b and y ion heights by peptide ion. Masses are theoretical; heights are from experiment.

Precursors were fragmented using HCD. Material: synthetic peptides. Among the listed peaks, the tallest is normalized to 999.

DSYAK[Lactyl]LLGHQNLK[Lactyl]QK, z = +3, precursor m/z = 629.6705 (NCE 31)
147.113	897	y1
203.066	224	b2
275.171	228	y2
366.130	149	b3
432.229	132	b7²⁺
437.167	107	b4
475.287	155	y3
484.270	243	y7²⁺
512.780	489	y8²⁺
529.269	639	b9²⁺
569.322	802	y9²⁺
625.864	432	y10²⁺
637.283	92	b5
702.414	371	y5
725.922	390	y11²⁺
761.441	999	y12²⁺
830.473	388	y6
842.973	239	y13²⁺
967.532	35	y7
1024.553	265	y8
1137.637	64	y9
1250.722	87	y10

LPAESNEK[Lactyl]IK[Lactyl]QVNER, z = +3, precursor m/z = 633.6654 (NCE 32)
175.119	449	y1
211.144	16	b2
282.181	9	b3
304.162	56	y2
411.224	103	b4
418.204	311	y3
423.227	224	y6²⁺
471.232	67	b8²⁺
479.769	20	y7²⁺
498.256	57	b5
517.273	540	y4
527.774	36	b9²⁺
579.828	35	y8²⁺
627.832	5	b10²⁺
644.349	88	y9²⁺
645.331	999	y5
741.341	175	b7
741.396	13	b12²⁺
744.886	6	y11²⁺
809.408	36	y12²⁺
845.448	694	y6
941.457	310	b8
958.532	356	y7
1054.542	273	b9
1158.648	11	y8

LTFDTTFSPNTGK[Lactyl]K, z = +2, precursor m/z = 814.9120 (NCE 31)
147.113	440	y1
215.139	758	b2
347.229	132	y2
402.217	124	y7²⁺
404.250	99	y3
475.751	15	y8²⁺
477.234	200	b4
505.298	190	y4
578.282	54	b5
619.341	31	y5
634.312	60	y11²⁺
716.394	739	y6
803.426	999	y7
950.494	390	y8
1010.483	26	b9
1051.542	349	y9
1124.526	28	b10
1152.589	370	y10
1225.573	25	b11
1267.616	257	y11
1414.685	125	y12

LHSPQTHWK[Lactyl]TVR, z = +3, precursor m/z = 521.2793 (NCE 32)
175.119	523	y1
218.121	33	b4²⁺
251.150	999	b2
274.187	145	y2
338.182	165	b3
375.235	192	y3
381.219	52	y5²⁺
449.748	225	y6²⁺
494.243	97	b8²⁺
564.301	32	y8²⁺
575.351	104	y4
612.828	242	y9²⁺
644.825	32	b10²⁺
656.344	684	y10²⁺
664.341	56	b6
694.359	30	b11²⁺
724.873	55	y11²⁺
761.430	241	y5
999.537	92	y7
1127.596	32	y8

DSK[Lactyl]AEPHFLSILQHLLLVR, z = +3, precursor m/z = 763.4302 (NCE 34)
175.119	763	y1
203.066	325	b2
375.753	339	y6²⁺
403.182	371	b3
500.355	864	y4
613.440	616	y5
750.498	999	y6
843.514	565	y14²⁺
878.557	883	y7
991.641	476	y8
1191.757	570	y10
1297.642	284	b11
1304.841	495	y11
1451.910	530	y12

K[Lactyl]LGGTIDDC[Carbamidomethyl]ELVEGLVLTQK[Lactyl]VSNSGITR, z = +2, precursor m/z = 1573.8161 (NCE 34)
314.207	317	b2
371.229	292	b3
446.272	271	y4
734.379	999	y7
833.448	510	y8
1033.564	449	y9
1161.622	416	y10
1262.670	744	y11
1375.754	754	y12
1474.822	558	y13
1644.928	548	y15
1773.970	428	y16

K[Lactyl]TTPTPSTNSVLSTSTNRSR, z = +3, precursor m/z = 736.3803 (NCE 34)
175.119	234	y1
262.151	59	y2
302.171	185	b2
393.206	30	b7²⁺
403.219	75	b3
443.729	113	b8²⁺
500.271	90	b4
532.295	15	y4
593.801	32	b11²⁺
650.343	54	b12²⁺
661.345	82	y12²⁺
698.372	999	b6
720.375	54	y6
785.404	340	b7
803.911	31	y15²⁺
821.422	398	y7
854.435	51	y16²⁺
886.452	906	b8
953.485	19	y18²⁺

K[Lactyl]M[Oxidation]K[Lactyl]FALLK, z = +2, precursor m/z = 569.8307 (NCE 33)
147.113	992	y1
260.197	690	y2
296.197	33	y5²⁺
348.159	390	b2
373.281	240	y3
383.694	54	b5²⁺
396.255	13	y6²⁺
444.318	286	y4
469.773	33	y7²⁺
548.275	291	b3
591.386	379	y5
695.343	265	b4
766.380	466	b5
791.503	999	y6
879.464	256	b6
938.538	316	y7
992.549	38	b7

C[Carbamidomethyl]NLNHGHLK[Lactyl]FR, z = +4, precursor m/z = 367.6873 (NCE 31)
161.597	16	y2²⁺
175.119	655	y1
261.655	67	y3²⁺
275.081	22	b2
318.197	307	y4²⁺
322.187	688	y2
322.847	414	y7³⁺
348.648	83	b6²⁺
360.861	261	y8³⁺
386.727	122	y5²⁺
398.556	332	y9³⁺
415.238	533	y6²⁺
436.570	121	y10³⁺
483.767	566	y7²⁺
502.208	8	b4
522.303	999	y3
540.789	379	y8²⁺
573.777	6	b9²⁺
597.331	59	y9²⁺
635.388	599	y4
654.352	11	y10²⁺
696.288	16	b6
772.446	84	y5
829.468	139	y6
966.527	4	y7